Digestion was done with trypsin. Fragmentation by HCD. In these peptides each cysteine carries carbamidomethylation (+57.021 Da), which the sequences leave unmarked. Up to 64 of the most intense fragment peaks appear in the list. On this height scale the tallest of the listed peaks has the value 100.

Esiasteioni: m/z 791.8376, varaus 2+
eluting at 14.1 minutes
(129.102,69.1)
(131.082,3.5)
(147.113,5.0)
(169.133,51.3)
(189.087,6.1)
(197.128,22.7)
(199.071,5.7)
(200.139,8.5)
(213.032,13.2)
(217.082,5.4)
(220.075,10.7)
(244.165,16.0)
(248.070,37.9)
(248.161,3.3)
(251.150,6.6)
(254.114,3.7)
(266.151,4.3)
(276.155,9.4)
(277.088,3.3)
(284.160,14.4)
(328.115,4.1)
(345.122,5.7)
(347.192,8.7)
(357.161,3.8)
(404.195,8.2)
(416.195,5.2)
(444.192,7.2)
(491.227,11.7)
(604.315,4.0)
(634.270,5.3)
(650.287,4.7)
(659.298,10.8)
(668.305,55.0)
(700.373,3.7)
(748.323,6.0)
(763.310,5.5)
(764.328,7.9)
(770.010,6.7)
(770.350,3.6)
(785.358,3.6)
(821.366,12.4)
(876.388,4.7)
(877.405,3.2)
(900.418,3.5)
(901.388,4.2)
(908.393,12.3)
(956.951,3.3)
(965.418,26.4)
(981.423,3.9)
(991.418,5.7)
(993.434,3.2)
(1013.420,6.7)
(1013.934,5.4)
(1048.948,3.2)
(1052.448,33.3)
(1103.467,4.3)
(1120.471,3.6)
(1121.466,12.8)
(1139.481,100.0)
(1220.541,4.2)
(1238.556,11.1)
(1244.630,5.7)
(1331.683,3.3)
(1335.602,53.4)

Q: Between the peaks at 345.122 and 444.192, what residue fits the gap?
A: Spacing 99.070 -> valine (V), residue mass 99.068.

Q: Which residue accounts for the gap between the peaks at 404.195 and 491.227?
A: The interval measures 87.032 and matches serine (S), residue mass 87.032.

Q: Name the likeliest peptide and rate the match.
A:
- SCPVSSGSGCISCPK [99%]

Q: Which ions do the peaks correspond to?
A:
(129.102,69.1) [y1-H2O]
(131.082,3.5) [?]
(147.113,5.0) [y1]
(169.133,51.3) [internal-PV-CO]
(189.087,6.1) [?]
(197.128,22.7) [internal-PV]
(199.071,5.7) [?]
(200.139,8.5) [?]
(213.032,13.2) [?]
(217.082,5.4) [?]
(220.075,10.7) [a2]
(244.165,16.0) [y2]
(248.070,37.9) [b2]
(248.161,3.3) [?]
(251.150,6.6) [?]
(254.114,3.7) [?]
(266.151,4.3) [internal-PVS-H2O]
(276.155,9.4) [?]
(277.088,3.3) [?]
(284.160,14.4) [internal-PVS]
(328.115,4.1) [?]
(345.122,5.7) [b3]
(347.192,8.7) [?]
(357.161,3.8) [internal-CPV]
(404.195,8.2) [y3]
(416.195,5.2) [a4]
(444.192,7.2) [b4]
(491.227,11.7) [y4]
(604.315,4.0) [y5]
(634.270,5.3) [?]
(650.287,4.7) [?]
(659.298,10.8) [y13-H2O^2]
(668.305,55.0) [y13^2]
(700.373,3.7) [?]
(748.323,6.0) [y14^2]
(763.310,5.5) [?]
(764.328,7.9) [?]
(770.010,6.7) [?]
(770.350,3.6) [?]
(785.358,3.6) [?]
(821.366,12.4) [y7]
(876.388,4.7) [?]
(877.405,3.2) [?]
(900.418,3.5) [?]
(901.388,4.2) [?]
(908.393,12.3) [y8]
(956.951,3.3) [?]
(965.418,26.4) [y9]
(981.423,3.9) [?]
(991.418,5.7) [?]
(993.434,3.2) [?]
(1013.420,6.7) [?]
(1013.934,5.4) [?]
(1048.948,3.2) [?]
(1052.448,33.3) [y10]
(1103.467,4.3) [?]
(1120.471,3.6) [?]
(1121.466,12.8) [y11-H2O]
(1139.481,100.0) [y11]
(1220.541,4.2) [y12-H2O]
(1238.556,11.1) [y12]
(1244.630,5.7) [?]
(1331.683,3.3) [?]
(1335.602,53.4) [y13]

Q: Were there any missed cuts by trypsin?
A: None.

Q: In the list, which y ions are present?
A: y1, y2, y3, y4, y5, y7, y8, y9, y10, y11, y12, y13 and y14.

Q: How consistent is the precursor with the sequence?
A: m/z calculated: 791.8366. Resulting error: +1.3 ppm.